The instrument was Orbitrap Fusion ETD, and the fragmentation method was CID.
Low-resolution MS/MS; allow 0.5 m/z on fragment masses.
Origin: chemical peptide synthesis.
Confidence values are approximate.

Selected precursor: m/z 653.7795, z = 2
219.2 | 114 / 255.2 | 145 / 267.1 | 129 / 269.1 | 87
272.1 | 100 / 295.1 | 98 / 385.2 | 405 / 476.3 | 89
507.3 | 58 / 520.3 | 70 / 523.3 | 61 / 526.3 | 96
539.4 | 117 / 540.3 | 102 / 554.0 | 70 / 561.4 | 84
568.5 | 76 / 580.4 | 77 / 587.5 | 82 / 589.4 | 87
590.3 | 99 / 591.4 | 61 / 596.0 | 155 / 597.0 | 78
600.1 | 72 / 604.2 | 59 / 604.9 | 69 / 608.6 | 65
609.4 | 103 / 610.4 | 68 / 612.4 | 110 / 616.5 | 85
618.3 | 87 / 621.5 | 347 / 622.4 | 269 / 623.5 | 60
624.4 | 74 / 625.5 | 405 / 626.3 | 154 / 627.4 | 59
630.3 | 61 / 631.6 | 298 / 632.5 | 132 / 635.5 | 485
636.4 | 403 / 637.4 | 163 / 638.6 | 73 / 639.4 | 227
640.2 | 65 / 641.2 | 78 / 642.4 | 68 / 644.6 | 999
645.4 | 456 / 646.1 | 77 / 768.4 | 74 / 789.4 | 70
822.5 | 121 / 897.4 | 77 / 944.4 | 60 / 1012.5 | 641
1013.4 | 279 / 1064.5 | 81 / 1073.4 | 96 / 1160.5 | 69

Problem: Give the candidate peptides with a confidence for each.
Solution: MYDEEYLESK
Assignment confidence: confident

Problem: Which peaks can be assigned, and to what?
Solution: 267.1 a2, 295.1 b2, 476.3 y4, 539.4 b4, 639.4 y5, 640.2 y5 iso1, 644.6 parent-H2O^2, 768.4 y6, 897.4 y7, 944.4 b7, 1012.5 y8, 1013.4 y8 iso1, 1073.4 b8, 1160.5 b9

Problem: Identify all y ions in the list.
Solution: y4, y5, y6, y7 and y8.

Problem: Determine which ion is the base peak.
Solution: m/z 644.6 is parent-H2O^2: the whole peptide after loss of water.